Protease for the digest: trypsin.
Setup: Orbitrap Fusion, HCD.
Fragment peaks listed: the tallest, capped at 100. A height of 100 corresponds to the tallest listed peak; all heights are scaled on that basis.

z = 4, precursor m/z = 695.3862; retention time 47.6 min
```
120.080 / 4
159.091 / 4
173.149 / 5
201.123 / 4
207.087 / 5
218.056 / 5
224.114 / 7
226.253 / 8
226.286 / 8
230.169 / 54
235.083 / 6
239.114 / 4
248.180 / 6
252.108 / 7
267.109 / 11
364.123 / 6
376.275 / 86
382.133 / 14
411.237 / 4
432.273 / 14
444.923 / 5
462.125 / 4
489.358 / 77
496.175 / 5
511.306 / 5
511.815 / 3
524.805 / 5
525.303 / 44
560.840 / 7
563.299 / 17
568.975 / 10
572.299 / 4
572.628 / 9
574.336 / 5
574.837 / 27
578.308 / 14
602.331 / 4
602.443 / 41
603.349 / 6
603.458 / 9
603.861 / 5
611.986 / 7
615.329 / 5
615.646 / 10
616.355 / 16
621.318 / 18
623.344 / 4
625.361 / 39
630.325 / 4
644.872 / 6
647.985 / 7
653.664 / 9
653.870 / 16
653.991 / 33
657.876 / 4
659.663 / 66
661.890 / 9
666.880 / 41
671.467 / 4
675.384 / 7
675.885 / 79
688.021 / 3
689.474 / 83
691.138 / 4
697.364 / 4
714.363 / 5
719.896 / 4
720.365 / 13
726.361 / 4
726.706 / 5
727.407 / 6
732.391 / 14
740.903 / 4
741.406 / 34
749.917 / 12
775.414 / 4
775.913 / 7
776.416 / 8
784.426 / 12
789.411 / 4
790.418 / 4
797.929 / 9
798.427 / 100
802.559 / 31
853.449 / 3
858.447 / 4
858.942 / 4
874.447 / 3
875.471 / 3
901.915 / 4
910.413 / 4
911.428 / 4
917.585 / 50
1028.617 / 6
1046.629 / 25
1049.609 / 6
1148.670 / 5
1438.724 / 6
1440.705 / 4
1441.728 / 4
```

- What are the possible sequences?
  - [TMT6plex]-FK[TMT6plex]EGEVTTMNHEDLSLLK[TMT6plex] 0.99

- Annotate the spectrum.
  798.427 (b10^2+), 376.275 (y1), 689.474 (y4), 675.885 (b8^2+), 489.358 (y2), 659.663 (b13^3+), 230.169 (intact tag), 917.585 (y6), 525.303 (b5^2+), 602.443 (y3), 666.880 (b8-H2O^2+), 625.361 (b7^2+), 741.406 (b9^2+), 802.559 (y5), 574.837 (b6^2+), 1046.629 (y7), 621.318 (b12^3+), 616.355 (b7-H2O^2+), 578.308 (b11^3+), 382.133 (HED internal), 432.273 (b3^2+), 267.109 (HE internal), 252.108 (NH internal), 224.114 (NH-CO internal), 1028.617 (y7-H2O), 364.123 (HED-H2O internal), 1049.609 (b5), 496.175 (NHED internal), 1148.670 (b6), 201.123 (VT internal), 120.080 (imm. F), 858.942 (b11-NH3^2+ isotope), 239.114 (HE-CO internal), 697.364 (b14^3+), 671.467 (y4-H2O), 726.361 (b15^3+), 858.447 (b11-NH3^2+)

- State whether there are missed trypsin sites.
  n = 1; after K2.

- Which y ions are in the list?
  y1, y2, y3, y4, y5, y6 and y7.

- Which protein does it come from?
  ATP-dependent RNA helicase SUPV3L1, mitochondrial (SUPV3L1, Q8IYB8), residues 478 to 495.

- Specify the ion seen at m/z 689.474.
  The peak at m/z 689.474 is the ion y4, which here means the last 4 residues (SLLK), charge 1+.